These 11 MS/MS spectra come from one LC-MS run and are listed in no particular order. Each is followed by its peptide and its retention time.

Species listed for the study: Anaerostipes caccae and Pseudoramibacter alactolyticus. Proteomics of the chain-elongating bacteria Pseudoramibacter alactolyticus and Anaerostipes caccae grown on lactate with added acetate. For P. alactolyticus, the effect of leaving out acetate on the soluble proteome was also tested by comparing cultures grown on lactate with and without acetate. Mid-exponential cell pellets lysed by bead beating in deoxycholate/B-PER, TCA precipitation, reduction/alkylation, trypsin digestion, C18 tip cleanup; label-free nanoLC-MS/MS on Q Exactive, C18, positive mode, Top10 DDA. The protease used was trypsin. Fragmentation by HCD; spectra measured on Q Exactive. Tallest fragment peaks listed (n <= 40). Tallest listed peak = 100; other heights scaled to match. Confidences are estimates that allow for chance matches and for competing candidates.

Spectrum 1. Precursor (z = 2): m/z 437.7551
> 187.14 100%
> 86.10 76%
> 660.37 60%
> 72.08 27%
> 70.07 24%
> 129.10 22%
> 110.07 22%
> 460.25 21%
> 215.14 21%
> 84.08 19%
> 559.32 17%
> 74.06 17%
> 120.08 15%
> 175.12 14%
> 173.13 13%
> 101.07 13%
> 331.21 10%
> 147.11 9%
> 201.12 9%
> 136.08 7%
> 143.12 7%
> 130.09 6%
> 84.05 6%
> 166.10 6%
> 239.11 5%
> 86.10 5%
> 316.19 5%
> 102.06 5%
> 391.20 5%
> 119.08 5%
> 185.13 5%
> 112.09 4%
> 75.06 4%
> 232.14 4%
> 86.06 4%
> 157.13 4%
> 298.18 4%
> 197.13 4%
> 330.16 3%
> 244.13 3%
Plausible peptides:
  TLTVEVGR (99%)
Marked peaks:
- Imm-V, 72.08
- a1, 74.06
- Imm-E-H2O, 84.05
- Imm-L/I, 86.10
- Imm-E, 102.06
- Imm-R-NH3, 112.09
- int TV-CO, 173.13
- y1, 175.12
- a2, 187.14
- b2-H2O, 197.13
- int TV, 201.12
- b2, 215.14
- y2, 232.14
- b3-H2O, 298.18
- b3, 316.19
- int TVE, 330.16
- y3, 331.21
- y4, 460.25
- y5, 559.32
- y6, 660.37
Eluted at 20.7 min

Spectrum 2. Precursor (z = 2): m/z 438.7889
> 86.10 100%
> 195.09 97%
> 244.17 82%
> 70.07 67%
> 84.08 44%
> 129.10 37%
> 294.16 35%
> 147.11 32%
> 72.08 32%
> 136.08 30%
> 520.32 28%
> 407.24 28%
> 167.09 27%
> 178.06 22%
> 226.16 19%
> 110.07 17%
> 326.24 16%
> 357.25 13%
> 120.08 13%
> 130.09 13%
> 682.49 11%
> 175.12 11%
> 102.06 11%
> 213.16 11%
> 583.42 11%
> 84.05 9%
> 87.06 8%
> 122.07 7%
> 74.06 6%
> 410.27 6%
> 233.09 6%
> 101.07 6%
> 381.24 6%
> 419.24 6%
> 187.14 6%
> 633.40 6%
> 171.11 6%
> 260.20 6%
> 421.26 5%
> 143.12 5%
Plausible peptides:
  GHVLILPK (99%)
Marked peaks:
- Imm-P, 70.07
- Imm-V, 72.08
- Imm-K-NH3, 84.08
- Imm-L/I, 86.10
- Imm-H, 110.07
- y1-H2O, 129.10
- y1-NH3, 130.09
- y1, 147.11
- a2, 167.09
- b2, 195.09
- int VL, 213.16
- y2-H2O, 226.16
- y2, 244.17
- b3, 294.16
- int VLI, 326.24
- y3, 357.25
- b4, 407.24
- y7++, 410.27
- b5, 520.32
- y5, 583.42
- b6, 633.40
- y6, 682.49
Eluted at 22.3 min

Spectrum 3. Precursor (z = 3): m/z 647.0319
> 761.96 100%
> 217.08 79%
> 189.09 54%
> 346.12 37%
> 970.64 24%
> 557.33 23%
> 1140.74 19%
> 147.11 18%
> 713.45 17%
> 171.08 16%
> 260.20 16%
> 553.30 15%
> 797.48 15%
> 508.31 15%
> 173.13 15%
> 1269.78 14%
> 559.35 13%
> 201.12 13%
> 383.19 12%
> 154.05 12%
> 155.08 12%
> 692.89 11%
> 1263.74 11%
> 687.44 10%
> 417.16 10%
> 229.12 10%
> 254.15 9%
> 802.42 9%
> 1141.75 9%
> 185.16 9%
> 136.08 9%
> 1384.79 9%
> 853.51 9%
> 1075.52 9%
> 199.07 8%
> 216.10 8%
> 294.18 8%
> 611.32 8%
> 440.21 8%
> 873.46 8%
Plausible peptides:
  SEEAPGVEGLGLLKGEILK (99%)
Marked peaks:
- y1, 147.11
- int PG, 155.08
- a2, 189.09
- b2-H2O, 199.07
- int VE-CO, 201.12
- b2, 217.08
- int VE, 229.12
- int PGV, 254.15
- y2, 260.20
- b3, 346.12
- int PGVE, 383.19
- b4, 417.16
- int PGVEG, 440.21
- int PGVEGL, 553.30
- y5, 559.35
- y6, 687.44
- y15++, 761.96
- y16++, 797.48
- y9, 970.64
- y11, 1140.74
- y12, 1269.78
Eluted at 50.8 min

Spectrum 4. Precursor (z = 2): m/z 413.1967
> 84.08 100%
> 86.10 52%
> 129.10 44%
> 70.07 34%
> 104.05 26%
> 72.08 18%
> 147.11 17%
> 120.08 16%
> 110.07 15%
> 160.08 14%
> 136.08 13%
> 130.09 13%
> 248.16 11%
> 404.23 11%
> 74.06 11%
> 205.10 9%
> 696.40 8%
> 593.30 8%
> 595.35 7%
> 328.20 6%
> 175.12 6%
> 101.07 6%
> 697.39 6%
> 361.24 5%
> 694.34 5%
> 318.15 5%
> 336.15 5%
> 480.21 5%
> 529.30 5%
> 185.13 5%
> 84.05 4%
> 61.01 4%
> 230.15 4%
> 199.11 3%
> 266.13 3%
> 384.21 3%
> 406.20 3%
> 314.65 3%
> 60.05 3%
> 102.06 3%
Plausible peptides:
  MTLAM[Oxidation]DK (99%)
Marked peaks:
- Imm-T, 74.06
- Imm-K-NH3, 84.08
- Imm-L/I, 86.10
- Imm-M, 104.05
- y1-H2O, 129.10
- y1-NH3, 130.09
- y1, 147.11
- a2, 205.10
- y4, 480.21
- y5-CH4SO, 529.30
- y5, 593.30
- y6, 694.34
Eluted at 16.5 min

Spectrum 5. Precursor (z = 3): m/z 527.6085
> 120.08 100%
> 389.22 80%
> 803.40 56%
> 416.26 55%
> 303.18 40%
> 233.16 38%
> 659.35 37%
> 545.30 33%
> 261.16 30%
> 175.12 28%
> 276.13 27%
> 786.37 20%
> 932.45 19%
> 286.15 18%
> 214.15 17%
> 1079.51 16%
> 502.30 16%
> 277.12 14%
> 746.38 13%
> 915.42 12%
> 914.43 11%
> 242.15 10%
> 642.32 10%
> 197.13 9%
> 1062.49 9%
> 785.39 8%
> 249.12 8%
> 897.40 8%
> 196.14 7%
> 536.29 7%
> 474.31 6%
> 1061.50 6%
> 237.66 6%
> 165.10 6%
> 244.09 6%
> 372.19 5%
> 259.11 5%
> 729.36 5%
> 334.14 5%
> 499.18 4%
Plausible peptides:
  IFQIFEGSNEIQR (99%)
Marked peaks:
- Imm-F, 120.08
- y1, 175.12
- int QI-CO, 214.15
- a2, 233.16
- int QI, 242.15
- int NE, 244.09
- int FE-CO, 249.12
- int FE-H2O, 259.11
- b2, 261.16
- int FQ, 276.13
- int FE, 277.12
- y2-NH3, 286.15
- y2, 303.18
- int FEG, 334.14
- b3-NH3, 372.19
- b3, 389.22
- y3, 416.26
- a4, 474.31
- b4, 502.30
- int FQIF, 536.29
- y4, 545.30
- y5-NH3, 642.32
- y5, 659.35
- y6-NH3, 729.36
- y6, 746.38
- y7-H2O, 785.39
- y7-NH3, 786.37
- y7, 803.40
- y8-H2O, 914.43
- y8-NH3, 915.42
- y8, 932.45
- y9-H2O, 1061.50
- y9-NH3, 1062.49
- y9, 1079.51
Eluted at 43.1 min

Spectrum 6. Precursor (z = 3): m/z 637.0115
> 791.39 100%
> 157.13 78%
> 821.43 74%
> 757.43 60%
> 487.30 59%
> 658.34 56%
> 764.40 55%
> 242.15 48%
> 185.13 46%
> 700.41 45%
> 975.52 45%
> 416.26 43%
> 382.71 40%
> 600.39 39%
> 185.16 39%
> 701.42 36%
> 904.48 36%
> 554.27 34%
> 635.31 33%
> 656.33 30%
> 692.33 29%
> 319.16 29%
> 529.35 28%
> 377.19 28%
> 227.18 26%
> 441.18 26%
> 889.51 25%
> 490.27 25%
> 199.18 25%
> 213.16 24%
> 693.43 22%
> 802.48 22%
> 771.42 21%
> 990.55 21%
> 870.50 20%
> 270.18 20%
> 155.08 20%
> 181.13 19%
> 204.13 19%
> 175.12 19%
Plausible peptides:
  GVKYDEVIAIGPLIM[Oxidation]M[Oxidation]K (99%)
Marked peaks:
- int AIG, 242.15
- y3-CH4SO, 377.19
- y6++, 382.71
- y3, 441.18
- y4-CH4SO, 490.27
- y4, 554.27
- b6, 692.33
- y6-CH4SO, 700.41
- y7-CH4SO, 757.43
- y6, 764.40
- b7, 791.39
- y7, 821.43
- b8, 904.48
- b9, 975.52
Eluted at 47.0 min

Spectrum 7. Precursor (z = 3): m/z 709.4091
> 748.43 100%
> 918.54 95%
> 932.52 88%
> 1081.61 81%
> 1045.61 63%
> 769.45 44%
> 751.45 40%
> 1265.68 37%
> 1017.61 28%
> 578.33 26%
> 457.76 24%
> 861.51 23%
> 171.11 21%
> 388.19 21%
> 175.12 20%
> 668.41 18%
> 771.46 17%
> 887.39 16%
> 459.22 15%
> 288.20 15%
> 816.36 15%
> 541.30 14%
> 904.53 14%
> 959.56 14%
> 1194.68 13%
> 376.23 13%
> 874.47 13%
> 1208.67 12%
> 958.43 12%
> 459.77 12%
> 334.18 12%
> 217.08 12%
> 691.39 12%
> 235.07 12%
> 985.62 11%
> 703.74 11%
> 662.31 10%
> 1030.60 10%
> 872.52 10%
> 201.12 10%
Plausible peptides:
  RVEIGLTYIYGIGLTSSKR (99%)
Marked peaks:
- int IG, 171.11
- y1, 175.12
- int IYG, 334.18
- b7-H2O++, 376.23
- b8-H2O++, 457.76
- y9++, 459.77
- y10++, 541.30
- y5, 578.33
- b6, 668.41
- y7, 748.43
- b7-H2O, 751.45
- b7, 769.45
- y8, 861.51
- a8, 904.53
- y9, 918.54
- b8, 932.52
- a9, 1017.61
- b9, 1045.61
- y10, 1081.61
- y11, 1194.68
- b10, 1208.67
- b11, 1265.68
Eluted at 48.0 min

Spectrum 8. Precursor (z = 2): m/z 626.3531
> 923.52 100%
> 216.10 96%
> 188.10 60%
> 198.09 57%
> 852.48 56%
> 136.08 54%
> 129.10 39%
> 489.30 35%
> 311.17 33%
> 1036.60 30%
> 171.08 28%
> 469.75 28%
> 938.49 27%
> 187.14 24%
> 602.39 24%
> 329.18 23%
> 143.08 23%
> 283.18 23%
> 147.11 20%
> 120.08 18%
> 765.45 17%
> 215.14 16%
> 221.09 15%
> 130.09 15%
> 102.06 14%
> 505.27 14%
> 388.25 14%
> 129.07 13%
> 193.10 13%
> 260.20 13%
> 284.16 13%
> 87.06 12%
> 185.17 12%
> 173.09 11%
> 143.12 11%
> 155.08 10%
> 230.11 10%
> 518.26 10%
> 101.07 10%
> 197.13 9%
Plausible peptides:
  NTIASYLTQIK (99%)
Marked peaks:
- a1, 87.06
- Imm-Q, 101.07
- y1-H2O, 129.10
- y1-NH3, 130.09
- Imm-Y, 136.08
- y1, 147.11
- int TI-CO, 187.14
- a2, 188.10
- int TI-H2O, 197.13
- b2-H2O, 198.09
- int TI, 215.14
- b2, 216.10
- int TQ, 230.11
- y2, 260.20
- b3-H2O, 311.17
- b3, 329.18
- y3, 388.25
- y4, 489.30
- y5, 602.39
- y6, 765.45
- y7, 852.48
- y8, 923.52
- y9, 1036.60
Eluted at 43.4 min

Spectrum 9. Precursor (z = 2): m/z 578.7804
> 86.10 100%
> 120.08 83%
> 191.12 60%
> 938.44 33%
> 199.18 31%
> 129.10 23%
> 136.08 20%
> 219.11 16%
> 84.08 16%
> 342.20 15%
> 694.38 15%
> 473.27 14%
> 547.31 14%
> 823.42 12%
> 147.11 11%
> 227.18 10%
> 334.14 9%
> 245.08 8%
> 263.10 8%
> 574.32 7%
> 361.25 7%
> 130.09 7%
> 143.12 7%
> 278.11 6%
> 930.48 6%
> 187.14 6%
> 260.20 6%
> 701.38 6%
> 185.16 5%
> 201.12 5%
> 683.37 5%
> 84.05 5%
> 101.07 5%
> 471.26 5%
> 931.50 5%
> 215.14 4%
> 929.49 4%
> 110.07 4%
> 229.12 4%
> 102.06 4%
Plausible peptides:
  AFDEFGETLK (99%)
Marked peaks:
- Imm-E-H2O, 84.05
- Imm-K-NH3, 84.08
- Imm-L/I, 86.10
- Imm-E, 102.06
- Imm-F, 120.08
- y1-H2O, 129.10
- y1-NH3, 130.09
- y1, 147.11
- int TL-CO, 187.14
- a2, 191.12
- int TL, 215.14
- b2, 219.11
- int DE, 245.08
- y2, 260.20
- int FD, 263.10
- b3, 334.14
- y3, 361.25
- y5, 547.31
- y6, 694.38
- y7, 823.42
- y8, 938.44
Eluted at 33.1 min

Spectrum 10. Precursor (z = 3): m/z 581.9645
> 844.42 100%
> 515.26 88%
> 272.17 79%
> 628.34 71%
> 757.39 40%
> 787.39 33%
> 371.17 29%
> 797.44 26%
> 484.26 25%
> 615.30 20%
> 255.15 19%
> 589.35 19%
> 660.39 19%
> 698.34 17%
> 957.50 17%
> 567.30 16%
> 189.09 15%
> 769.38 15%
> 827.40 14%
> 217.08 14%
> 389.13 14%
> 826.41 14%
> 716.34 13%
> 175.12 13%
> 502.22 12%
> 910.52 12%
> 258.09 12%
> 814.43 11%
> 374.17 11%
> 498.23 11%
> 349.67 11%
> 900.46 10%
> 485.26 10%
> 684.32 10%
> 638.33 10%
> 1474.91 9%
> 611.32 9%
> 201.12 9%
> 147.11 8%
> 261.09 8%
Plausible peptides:
  MPC[Carbamidomethyl]LITALSELNEPR (99%)
Marked peaks:
- y1, 175.12
- int SE-CO, 189.09
- int LS, 201.12
- int SE, 217.08
- y2-NH3, 255.15
- int PC[Carbamidomethyl], 258.09
- y2, 272.17
- int PC[Carbamidomethyl]L, 371.17
- b3, 389.13
- int PC[Carbamidomethyl]LI, 484.26
- y4-NH3, 498.23
- b4, 502.22
- y4, 515.26
- y5-NH3, 611.32
- b5, 615.30
- y5, 628.34
- b6-H2O, 698.34
- b6, 716.34
- y6, 757.39
- b7-H2O, 769.38
- b7, 787.39
- y7-H2O, 826.41
- y7-NH3, 827.40
- y7, 844.42
- b8, 900.46
- y8, 957.50
Eluted at 58.7 min

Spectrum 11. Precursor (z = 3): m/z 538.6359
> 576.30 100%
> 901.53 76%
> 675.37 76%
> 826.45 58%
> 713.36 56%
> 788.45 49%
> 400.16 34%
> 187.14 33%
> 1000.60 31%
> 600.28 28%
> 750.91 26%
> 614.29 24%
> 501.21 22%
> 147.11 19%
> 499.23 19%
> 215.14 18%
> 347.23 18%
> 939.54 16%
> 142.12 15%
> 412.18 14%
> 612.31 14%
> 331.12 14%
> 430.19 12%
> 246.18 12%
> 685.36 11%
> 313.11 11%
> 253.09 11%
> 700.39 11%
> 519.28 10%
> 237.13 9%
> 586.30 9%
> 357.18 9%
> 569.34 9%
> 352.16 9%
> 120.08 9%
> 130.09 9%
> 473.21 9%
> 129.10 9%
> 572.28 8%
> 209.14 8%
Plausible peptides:
  ITFDHVLLVGGDTVK (99%)
Marked peaks:
- Imm-F, 120.08
- y1-H2O, 129.10
- y1-NH3, 130.09
- y1, 147.11
- a2, 187.14
- int HV-CO, 209.14
- b2, 215.14
- int HV, 237.13
- y2, 246.18
- int DH, 253.09
- int GGDT, 331.12
- y3, 347.23
- int DHV, 352.16
- b6++, 357.18
- int FDH, 400.16
- int FDHV, 499.23
- int TFDH, 501.21
- y5, 519.28
- y11++, 569.34
- y6, 576.30
- a5, 586.30
- b5, 614.29
- y7, 675.37
- a6, 685.36
- y13++, 700.39
- b6, 713.36
- y14++, 750.91
- y8, 788.45
- b7, 826.45
- y9, 901.53
- b8, 939.54
- y10, 1000.60
Eluted at 43.4 min